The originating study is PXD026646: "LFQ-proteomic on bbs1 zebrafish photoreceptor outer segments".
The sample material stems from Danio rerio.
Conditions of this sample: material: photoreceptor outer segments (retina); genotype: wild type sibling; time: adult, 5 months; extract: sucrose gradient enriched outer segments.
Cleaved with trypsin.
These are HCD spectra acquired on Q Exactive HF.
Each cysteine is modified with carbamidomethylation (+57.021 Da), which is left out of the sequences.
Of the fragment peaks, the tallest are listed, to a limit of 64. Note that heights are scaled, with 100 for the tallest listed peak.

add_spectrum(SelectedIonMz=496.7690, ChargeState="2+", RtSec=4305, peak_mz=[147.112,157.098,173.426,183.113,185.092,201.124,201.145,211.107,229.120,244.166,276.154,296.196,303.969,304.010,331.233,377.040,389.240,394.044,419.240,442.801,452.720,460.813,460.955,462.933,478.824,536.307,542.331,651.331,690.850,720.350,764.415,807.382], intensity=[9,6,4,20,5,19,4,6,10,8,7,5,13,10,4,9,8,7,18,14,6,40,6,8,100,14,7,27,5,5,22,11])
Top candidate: EVIDFLEK
Probability: 0.99
Could also be: none
Modified residues: none; Formula: C46H73N9O15; Calculated monoisotopic mass: 991.5226 Da; Error: +0.8 ppm; Share of listed intensity explained: 28%; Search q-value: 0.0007; Measured neutral mass: 991.523 Da; Order not shown by the fragments: E1-V2
Peak annotations: 147.11 = y1, 276.15 = y2, 389.24 = y3, 536.31 = y4, 651.33 = y5, 764.42 = y6, 229.12 = b2, 211.11 = b2-H2O, 201.12 = a2